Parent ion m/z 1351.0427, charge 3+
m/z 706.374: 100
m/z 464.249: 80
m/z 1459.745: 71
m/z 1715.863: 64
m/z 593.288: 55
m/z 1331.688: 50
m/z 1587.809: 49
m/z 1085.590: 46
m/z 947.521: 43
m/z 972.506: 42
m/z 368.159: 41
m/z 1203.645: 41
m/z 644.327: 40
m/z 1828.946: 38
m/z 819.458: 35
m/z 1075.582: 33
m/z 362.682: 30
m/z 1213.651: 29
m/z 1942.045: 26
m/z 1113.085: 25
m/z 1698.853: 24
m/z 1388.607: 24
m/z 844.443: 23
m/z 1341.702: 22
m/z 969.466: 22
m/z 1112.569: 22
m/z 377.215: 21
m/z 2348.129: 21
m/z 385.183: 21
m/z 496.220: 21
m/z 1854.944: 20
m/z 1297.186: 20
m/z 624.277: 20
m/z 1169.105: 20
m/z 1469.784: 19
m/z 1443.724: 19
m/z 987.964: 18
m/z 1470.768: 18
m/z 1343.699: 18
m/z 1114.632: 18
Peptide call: K[+58.0055]EEAKSLQIQQQQQQQQLLQQQQQQQILESTTR
Probability: 45%
Lower-ranked matches: KEEAK[+58.0055]SLQIQQQQQQQQLLQQQQQQQILESTTR (25%); none of these (30%)
The site of the modification is ambiguous.
Precursor neutral mass: 4050.106 Da
Fragment assignments (top candidate):
m/z 706.374: 100 [y(6)]
m/z 464.249: 80 [y(4)]
m/z 1459.745: 71 [y(12)]
m/z 1715.863: 64 [y(14)]
m/z 593.288: 55 [y(5)]
m/z 1331.688: 50 [y(11)]
m/z 1587.809: 49 [y(13)]
m/z 1085.590: 46 [b(9)]
m/z 947.521: 43 [y(8)]
m/z 972.506: 42 [b(8)]
m/z 368.159: 41 [unknown]
m/z 1203.645: 41 [y(10)]
m/z 644.327: 40 [b(5)]
m/z 1828.946: 38 [y(15)]
m/z 819.458: 35 [y(7)]
m/z 1075.582: 33 [y(9)]
m/z 362.682: 30 [unknown]
m/z 1213.651: 29 [b(10)]
m/z 1942.045: 26 [y(16)]
m/z 1113.085: 25 [unknown]
m/z 1698.853: 24 [y(14)-17]
m/z 1388.607: 24 [unknown]
m/z 844.443: 23 [b(7)]
m/z 1341.702: 22 [b(11)]
m/z 969.466: 22 [unknown]
m/z 1112.569: 22 [unknown]
m/z 377.215: 21 [y(3)]
m/z 2348.129: 21 [unknown]
m/z 385.183: 21 [int. QQQ]
m/z 496.220: 21 [unknown]
m/z 1854.944: 20 [unknown]
m/z 1297.186: 20 [unknown]
m/z 624.277: 20 [unknown]
m/z 1169.105: 20 [unknown]
m/z 1469.784: 19 [b(12)]
m/z 1443.724: 19 [unknown]
m/z 987.964: 18 [unknown]
m/z 1470.768: 18 [unknown]
m/z 1343.699: 18 [unknown]
m/z 1114.632: 18 [unknown]

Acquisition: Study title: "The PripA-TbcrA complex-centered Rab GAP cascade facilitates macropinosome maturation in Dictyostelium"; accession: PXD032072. The sample material stems from Dictyostelium discoideum. The proteins underwent trypsin digestion. Instrument and fragmentation method: Q Exactive, HCD.